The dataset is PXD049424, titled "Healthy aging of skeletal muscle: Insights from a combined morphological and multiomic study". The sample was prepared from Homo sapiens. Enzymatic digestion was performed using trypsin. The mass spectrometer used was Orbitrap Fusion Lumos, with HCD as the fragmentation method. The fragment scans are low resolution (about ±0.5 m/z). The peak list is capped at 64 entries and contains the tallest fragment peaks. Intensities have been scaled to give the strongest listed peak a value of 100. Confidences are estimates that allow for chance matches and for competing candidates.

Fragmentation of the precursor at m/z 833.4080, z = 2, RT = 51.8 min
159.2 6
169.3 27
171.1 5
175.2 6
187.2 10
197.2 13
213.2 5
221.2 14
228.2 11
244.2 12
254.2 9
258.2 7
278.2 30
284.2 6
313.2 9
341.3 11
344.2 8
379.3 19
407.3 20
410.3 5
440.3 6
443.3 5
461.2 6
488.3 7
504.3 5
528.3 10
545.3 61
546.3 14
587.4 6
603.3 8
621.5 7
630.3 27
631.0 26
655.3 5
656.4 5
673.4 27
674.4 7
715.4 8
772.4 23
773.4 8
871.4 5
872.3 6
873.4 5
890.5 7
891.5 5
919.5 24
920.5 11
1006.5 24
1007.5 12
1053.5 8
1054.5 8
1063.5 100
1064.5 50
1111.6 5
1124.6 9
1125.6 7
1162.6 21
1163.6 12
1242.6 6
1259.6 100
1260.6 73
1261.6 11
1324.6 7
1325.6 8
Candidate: YGGEPVGSFVQPC[+57.0215]LR
Confidence: very strong, 99%
Lower-ranked matches: none found
PTMs: carbamidomethylation on C13
Calculated mass: 1664.7981 Da
Error: +2.0 ppm
Share of listed intensity explained: 71%
From protein: Glycogen debranching enzyme (AGL, P35573)
Species: Homo sapiens
Fragment ions:
159.2 6 ?
169.3 27 ?
171.1 5 ?
175.2 6 y1+
187.2 10 ?
197.2 13 ?
213.2 5 ?
221.2 14 b2+
228.2 11 ?
244.2 12 ?
254.2 9 ?
258.2 7 ?
278.2 30 b3+
284.2 6 ?
313.2 9 ?
341.3 11 ?
344.2 8 ?
379.3 19 a4+
407.3 20 b4+
410.3 5 ?
440.3 6 ?
443.3 5 ?
461.2 6 ?
488.3 7 ?
504.3 5 b5+
528.3 10 y4-NH3+
545.3 61 y4+
546.3 14 y4+ 13C
587.4 6 ?
603.3 8 b6+
621.5 7 y11-H2O++
630.3 27 y11++
631.0 26 ?
655.3 5 y5-H2O+
656.4 5 y5-NH3+
673.4 27 y5+
674.4 7 y5+ 13C
715.4 8 ?
772.4 23 y6+
773.4 8 y6+ 13C
871.4 5 ?
872.3 6 ?
873.4 5 ?
890.5 7 ?
891.5 5 ?
919.5 24 y7+
920.5 11 y7+ 13C
1006.5 24 y8+
1007.5 12 y8+ 13C
1053.5 8 ?
1054.5 8 ?
1063.5 100 y9+
1064.5 50 y9+ 13C
1111.6 5 ?
1124.6 9 ?
1125.6 7 ?
1162.6 21 y10+
1163.6 12 y10+ 13C
1242.6 6 y11-NH3+
1259.6 100 y11+
1260.6 73 y11+ 13C
1261.6 11 ?
1324.6 7 ?
1325.6 8 ?